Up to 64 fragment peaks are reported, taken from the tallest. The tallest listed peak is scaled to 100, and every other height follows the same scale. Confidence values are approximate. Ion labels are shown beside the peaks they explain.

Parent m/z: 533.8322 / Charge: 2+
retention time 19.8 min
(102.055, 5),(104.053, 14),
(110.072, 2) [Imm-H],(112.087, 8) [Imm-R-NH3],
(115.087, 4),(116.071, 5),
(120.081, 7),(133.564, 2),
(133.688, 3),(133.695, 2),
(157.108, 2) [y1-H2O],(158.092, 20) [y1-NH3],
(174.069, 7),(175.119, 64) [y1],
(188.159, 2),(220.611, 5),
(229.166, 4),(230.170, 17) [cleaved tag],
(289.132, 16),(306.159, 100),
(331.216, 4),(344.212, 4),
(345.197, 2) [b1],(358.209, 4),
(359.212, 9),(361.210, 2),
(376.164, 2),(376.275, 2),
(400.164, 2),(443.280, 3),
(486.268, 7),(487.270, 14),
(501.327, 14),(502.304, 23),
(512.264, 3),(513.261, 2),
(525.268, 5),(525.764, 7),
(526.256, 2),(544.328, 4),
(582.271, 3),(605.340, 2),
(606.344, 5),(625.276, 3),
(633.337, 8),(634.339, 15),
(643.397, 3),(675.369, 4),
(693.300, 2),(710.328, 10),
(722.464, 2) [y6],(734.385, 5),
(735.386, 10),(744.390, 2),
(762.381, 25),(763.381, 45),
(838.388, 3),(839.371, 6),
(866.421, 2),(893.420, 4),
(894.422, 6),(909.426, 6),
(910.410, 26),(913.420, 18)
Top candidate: [TMT6plex]-DHALIIR (prob. 75%) / something else (prob. 25%)

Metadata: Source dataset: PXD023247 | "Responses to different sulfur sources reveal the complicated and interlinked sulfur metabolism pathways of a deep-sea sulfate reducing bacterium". The sample comes from Oceanidesulfovibrio marinus. Sample details: run type: fraction series; strain: CS1; material: cells. Digestion enzyme: trypsin. Note that the data were acquired on Q Exactive Plus with HCD fragmentation.